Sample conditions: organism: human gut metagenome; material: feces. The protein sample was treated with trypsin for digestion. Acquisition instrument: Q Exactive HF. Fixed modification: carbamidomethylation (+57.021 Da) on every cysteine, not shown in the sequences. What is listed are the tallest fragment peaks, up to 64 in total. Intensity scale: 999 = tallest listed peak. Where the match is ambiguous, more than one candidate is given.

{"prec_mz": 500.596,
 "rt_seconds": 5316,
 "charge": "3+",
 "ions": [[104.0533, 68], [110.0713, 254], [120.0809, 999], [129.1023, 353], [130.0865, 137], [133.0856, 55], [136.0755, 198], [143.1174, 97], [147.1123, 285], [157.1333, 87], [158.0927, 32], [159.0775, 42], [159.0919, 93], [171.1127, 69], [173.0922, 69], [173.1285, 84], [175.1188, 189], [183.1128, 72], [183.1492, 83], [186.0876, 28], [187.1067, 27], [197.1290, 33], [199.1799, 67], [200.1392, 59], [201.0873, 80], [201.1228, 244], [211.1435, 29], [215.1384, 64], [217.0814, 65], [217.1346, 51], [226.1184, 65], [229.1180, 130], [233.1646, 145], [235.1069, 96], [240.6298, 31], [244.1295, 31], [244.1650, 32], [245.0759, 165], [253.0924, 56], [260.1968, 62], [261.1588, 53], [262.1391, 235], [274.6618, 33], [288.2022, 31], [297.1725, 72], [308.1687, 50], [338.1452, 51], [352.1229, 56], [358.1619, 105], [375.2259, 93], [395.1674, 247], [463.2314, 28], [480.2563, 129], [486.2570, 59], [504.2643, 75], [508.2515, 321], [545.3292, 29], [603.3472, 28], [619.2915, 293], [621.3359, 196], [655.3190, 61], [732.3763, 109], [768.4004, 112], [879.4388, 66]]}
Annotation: {"120.0809": "F immonium", "129.1023": "y1-H2O+", "508.2515": "b5+", "619.2915": "y5+", "147.1123": "y1+", "110.0713": "H immonium", "395.1674": "b4+", "201.1228": "int(ID-CO)", "262.1391": "y2+", "621.3359": "b6+", "245.0759": "int(DE)", "233.1646": "int(IF-CO)", "130.0865": "y1-NH3+", "229.1180": "int(ID)", "480.2563": "a5+", "768.4004": "b7+", "732.3763": "y6+", "358.1619": "int(IDE)", "143.1174": "int(GI-CO)", "375.2259": "y3+", "201.0873": "b2+", "504.2643": "y4+", "171.1127": "int(GI)", "173.0922": "a2+", "879.4388": "y7+", "217.0814": "int(DE-CO)", "486.2570": "y4-H2O+", "261.1588": "int(IF)", "338.1452": "b3+", "308.1687": "int(HGI)", "244.1295": "y2-H2O+"}
Call: AEHGIIFIDEIDK
Certainty: 99%
Modified residues: none; Explained intensity: 72%; Neutral mass: 1498.766 Da